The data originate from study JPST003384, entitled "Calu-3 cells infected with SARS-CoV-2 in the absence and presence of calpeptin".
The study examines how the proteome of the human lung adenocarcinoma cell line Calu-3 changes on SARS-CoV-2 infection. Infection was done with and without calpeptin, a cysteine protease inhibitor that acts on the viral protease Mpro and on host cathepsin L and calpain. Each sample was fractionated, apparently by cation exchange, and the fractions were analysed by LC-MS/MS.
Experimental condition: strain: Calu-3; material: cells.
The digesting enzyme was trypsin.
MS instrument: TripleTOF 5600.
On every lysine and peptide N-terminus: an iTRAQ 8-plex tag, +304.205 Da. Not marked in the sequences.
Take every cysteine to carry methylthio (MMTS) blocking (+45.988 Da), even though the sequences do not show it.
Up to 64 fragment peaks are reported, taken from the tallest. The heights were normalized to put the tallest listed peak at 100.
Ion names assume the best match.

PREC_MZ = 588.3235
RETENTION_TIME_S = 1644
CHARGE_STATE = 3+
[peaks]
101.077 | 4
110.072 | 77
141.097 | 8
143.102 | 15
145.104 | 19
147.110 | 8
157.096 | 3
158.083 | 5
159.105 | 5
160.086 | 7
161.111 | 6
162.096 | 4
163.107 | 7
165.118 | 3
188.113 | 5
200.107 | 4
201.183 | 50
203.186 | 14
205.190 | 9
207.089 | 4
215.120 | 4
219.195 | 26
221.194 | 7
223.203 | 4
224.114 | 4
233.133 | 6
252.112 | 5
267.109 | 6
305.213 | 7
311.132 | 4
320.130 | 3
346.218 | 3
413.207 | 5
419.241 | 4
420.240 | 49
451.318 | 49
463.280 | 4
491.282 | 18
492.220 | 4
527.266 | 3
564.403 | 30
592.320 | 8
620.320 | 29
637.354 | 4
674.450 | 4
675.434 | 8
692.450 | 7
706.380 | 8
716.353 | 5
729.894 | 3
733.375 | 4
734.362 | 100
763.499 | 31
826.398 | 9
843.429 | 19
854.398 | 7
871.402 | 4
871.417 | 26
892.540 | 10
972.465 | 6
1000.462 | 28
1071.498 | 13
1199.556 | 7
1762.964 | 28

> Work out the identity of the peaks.
y1+ +K = 451.318, y2+ +L = 564.403, y4+ +AQ = 763.499, y5+ +E = 892.540, b1+ +D = 420.240, b2+ +A = 491.282, b3+ +E = 620.320, b4+ +N = 734.362, b5+ +H = 871.417, b6+ +E = 1000.462, b7+ +A = 1071.498, b8+ +Q = 1199.556, y3-H2O+ = 674.450, y3-NH3+ = 675.434, b4-H2O+ = 716.353, b5-NH3+ = 854.398, b6-NH3++ = 492.220, a2+ = 463.280, a3+ = 592.320, a5+ = 843.429, a6+ = 972.465, prec+ = 1762.964, int(HE) = 267.109, Imm-H = 110.072, cleaved tag = 305.213

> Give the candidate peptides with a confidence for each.
DAENHEAQLK
Estimated confidence: confident, 99%